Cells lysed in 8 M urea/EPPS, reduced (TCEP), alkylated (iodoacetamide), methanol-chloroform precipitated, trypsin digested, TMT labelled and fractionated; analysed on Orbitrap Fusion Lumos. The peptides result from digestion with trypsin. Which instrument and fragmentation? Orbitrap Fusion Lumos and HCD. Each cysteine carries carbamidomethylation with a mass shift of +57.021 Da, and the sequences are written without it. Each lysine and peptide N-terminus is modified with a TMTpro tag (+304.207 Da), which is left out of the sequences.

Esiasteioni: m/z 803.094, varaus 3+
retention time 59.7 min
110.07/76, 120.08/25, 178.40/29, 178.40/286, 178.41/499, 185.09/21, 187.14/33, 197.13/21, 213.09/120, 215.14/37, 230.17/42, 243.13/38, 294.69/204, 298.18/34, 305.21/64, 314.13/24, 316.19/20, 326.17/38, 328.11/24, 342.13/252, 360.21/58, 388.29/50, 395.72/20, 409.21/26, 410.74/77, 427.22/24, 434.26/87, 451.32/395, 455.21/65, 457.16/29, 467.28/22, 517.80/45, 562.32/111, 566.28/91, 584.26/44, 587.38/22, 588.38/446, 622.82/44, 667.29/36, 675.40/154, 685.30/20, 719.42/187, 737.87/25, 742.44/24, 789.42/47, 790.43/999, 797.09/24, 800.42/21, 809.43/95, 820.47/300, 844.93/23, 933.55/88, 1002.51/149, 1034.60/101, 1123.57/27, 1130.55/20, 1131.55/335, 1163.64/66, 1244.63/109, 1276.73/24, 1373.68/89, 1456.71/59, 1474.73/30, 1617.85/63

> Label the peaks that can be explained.
b4+ 790.43, y2+ 588.38, y1+ 451.32, b7+ 1131.55, y4+ 820.47, int PDE 342.13, y2++ 294.69, y3+ 719.42, b3+ 675.40, b6+ 1002.51, int DP 213.09, b2+ 562.32, b8+ 1244.63, y6+ 1034.60, y11++ 809.43, b9+ 1373.68, y5+ 933.55, b1+ 434.26, y4++ 410.74, immonium H 110.07, y7+ 1163.64, int PDEL 455.21, intact tag 305.21, y11+ 1617.85, b10-H2O+ 1456.71, y3++ 360.21, y6++ 517.80, int PDELE 584.26, int LDP 326.17, int EL 243.13, int TI 215.14, int TIT-H2O 298.18, int TI-CO 187.14, b10+ 1474.73, int DPDE 457.16, int DPD 328.11, y8+ 1276.73, precursor-H2O+++ 797.09, y5++ 467.28, y11-H2O++ 800.42, int TI-H2O 197.13, int DP-CO 185.09, int TIT 316.19, int PDELET 685.30

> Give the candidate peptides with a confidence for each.
EQLDPDELETITMHK - 99%

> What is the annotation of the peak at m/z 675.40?
Ion: b3+. m/z: 675.40. Corresponds to the first 3 residues (EQL), charge 1+.

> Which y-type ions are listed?
y1, y2, y3, y4, y5, y6, y7, y8 and y11.

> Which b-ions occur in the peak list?
b1, b2, b3, b4, b6, b7, b8, b9 and b10.

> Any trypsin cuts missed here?
No, none.